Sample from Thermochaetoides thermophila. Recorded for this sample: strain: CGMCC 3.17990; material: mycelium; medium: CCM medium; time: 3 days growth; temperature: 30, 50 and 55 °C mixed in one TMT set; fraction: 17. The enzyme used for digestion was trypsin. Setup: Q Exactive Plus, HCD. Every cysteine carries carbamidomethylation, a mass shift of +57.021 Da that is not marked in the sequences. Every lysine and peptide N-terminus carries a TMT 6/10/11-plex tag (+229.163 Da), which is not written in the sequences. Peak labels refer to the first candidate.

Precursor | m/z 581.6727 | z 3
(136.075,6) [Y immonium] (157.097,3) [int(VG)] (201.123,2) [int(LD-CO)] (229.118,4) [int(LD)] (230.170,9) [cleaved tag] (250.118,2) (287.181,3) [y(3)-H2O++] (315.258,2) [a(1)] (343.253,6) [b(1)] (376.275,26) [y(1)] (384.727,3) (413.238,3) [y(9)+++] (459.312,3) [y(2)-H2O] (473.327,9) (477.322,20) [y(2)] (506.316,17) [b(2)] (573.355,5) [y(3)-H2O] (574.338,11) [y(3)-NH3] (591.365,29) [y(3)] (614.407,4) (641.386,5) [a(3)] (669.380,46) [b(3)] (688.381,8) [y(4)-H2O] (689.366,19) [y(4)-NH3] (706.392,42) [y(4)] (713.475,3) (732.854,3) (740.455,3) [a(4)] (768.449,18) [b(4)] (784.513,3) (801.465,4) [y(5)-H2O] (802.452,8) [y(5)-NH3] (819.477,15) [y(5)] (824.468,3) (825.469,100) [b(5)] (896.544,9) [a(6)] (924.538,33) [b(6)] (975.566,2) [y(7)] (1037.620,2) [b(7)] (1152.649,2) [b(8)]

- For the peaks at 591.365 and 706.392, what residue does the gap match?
  That is a gap of 115.027, so it matches aspartate (D) (residue mass 115.027).

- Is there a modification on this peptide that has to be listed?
  None.

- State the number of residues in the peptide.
  Residues: 11.

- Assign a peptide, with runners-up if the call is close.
  LYYVGVLDNTK 0.99